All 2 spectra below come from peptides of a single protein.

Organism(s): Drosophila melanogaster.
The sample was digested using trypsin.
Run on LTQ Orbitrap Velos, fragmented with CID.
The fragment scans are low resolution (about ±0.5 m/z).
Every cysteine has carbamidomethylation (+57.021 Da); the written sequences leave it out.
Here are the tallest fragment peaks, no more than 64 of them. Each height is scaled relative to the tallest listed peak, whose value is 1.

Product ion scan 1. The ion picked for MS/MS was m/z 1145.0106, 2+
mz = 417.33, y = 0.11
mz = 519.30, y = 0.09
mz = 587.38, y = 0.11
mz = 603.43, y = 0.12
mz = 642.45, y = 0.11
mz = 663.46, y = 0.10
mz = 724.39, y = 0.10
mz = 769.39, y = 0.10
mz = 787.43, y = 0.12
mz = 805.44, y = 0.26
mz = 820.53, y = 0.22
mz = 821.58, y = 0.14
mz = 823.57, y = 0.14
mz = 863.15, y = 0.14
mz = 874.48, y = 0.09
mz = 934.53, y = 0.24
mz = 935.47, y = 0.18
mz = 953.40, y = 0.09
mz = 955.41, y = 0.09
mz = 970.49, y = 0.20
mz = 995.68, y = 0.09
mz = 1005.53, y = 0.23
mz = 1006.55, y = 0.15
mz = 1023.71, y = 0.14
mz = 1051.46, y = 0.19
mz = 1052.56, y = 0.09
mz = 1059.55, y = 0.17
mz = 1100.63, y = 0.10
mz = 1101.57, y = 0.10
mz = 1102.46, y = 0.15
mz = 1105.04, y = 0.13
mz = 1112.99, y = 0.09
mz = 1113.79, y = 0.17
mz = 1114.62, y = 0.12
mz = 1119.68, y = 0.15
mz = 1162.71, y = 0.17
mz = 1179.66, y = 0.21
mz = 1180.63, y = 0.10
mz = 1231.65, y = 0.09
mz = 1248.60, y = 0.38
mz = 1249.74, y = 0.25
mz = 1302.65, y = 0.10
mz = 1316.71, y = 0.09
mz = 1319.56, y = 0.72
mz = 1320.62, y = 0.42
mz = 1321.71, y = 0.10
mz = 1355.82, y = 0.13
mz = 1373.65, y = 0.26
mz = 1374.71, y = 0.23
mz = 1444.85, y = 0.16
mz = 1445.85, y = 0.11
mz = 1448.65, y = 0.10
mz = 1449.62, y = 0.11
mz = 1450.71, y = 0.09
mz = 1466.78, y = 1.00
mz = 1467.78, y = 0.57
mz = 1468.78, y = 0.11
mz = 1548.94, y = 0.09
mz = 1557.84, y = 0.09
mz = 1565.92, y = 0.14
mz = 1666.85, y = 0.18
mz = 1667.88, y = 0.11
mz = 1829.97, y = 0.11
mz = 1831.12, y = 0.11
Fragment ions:
- y5, 519.30
- y8, 820.53
- y9, 934.53
- y10, 1005.53
- y11, 1119.68
- y12, 1248.60
- y13, 1319.56
- y14, 1466.78
- y15, 1565.92
- y16, 1666.85
- y17, 1829.97
- b7, 724.39
- b8, 823.57
- b9, 970.49
- b13, 1355.82
- y12-NH3, 1231.65
- y13-NH3, 1302.65
- b8-H2O, 805.44
- y11-H2O or y21^2+, 1101.57
- y8 isotope, 821.58
- y10 isotope, 1006.55
- y12 isotope, 1249.74
- y13 isotope, 1320.62
- y14 isotope, 1467.78
- y16 isotope, 1667.88
- y17 isotope, 1831.12
Likeliest peptide: SDSGIYTVFAENANGEDSADVK, probability 0.99

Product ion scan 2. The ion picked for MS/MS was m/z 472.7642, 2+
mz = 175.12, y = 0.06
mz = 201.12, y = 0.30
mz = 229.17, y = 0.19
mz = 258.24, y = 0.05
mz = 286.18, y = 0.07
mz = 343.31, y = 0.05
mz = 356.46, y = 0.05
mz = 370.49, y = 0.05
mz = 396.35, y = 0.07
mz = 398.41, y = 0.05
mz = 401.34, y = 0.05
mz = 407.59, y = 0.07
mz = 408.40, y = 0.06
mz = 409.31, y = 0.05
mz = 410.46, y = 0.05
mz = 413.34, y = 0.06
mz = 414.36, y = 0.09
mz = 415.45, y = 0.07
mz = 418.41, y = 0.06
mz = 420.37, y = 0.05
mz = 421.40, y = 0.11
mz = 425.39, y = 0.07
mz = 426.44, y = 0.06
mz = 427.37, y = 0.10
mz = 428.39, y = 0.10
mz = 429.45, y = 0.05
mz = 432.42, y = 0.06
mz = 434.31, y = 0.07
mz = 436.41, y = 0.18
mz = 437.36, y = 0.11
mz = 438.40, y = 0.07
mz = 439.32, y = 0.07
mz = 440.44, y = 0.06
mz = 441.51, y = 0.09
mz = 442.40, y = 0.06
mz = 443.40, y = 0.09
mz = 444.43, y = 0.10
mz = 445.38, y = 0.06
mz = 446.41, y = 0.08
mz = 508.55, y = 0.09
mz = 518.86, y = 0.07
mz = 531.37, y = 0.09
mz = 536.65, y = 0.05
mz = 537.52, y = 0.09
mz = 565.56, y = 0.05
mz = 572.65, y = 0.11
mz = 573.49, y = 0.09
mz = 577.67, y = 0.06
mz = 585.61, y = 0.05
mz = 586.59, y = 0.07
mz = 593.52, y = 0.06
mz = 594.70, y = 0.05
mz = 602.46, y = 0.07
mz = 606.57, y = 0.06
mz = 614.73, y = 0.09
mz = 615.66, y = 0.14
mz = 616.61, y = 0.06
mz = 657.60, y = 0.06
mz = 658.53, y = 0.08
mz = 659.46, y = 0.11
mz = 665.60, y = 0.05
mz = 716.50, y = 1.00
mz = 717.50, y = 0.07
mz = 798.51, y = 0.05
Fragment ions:
- y3, 432.42
- y4, 531.37
- y5, 602.46
- y6, 659.46
- y7, 716.50
- b2, 229.17
- b3, 286.18
- b4, 343.31
- b8, 798.51
- a2, 201.12
- a3, 258.24
- b5 or y3-H2O, 414.36
- y7 isotope, 717.50
Likeliest peptide: DIGGAVWVK, probability 0.99

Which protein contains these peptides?
Bent, isoform F (bt, D1YSG0).